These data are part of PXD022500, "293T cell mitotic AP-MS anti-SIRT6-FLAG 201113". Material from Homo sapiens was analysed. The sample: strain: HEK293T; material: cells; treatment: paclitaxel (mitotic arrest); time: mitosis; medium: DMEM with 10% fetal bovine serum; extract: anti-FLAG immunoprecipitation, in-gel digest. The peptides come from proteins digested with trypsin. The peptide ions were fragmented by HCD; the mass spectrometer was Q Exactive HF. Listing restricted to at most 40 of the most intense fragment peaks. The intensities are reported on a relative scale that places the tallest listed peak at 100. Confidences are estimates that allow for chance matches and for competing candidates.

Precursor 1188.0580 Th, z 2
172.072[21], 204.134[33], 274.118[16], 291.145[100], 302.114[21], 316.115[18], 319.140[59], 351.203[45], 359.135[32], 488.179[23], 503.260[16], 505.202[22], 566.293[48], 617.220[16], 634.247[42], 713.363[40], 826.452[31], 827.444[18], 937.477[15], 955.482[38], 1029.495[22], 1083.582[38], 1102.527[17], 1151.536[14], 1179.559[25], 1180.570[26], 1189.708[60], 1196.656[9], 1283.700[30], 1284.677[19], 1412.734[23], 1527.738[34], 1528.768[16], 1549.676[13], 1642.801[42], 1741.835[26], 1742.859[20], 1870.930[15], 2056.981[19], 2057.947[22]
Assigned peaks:
y2 +GK: 204.13
y3 +F: 351.20
y5 +SQ: 566.29
y6 +F: 713.36
y7 +L: 826.45
y8 +E: 955.48
y9 +K: 1083.58
y10 +L: 1196.66
y11 +S: 1283.70
y12 +E: 1412.73
y13 +D: 1527.74
y14 +D: 1642.80
y15 +V: 1741.84
y16 +E: 1870.93
y18 +GE: 2056.98
y19^2 +F: 1102.53
b1 +[Carbamidomethyl]-N: 172.07
b2 +F: 319.14
b4 +GE: 505.20
b5 +E: 634.25
b13: 1549.68
y8-18: 937.48
b2-17: 302.11
b3-17: 359.14
b4-17: 488.18
b5-17: 617.22
a2: 291.15
parent-17^2: 1179.56
int(GEE): 316.12
Best hit: [Carbamidomethyl]-NFGEEVDDESLKELFSQFGK
ID confidence: favoured, 70%
Neutral mass: 2374.101 Da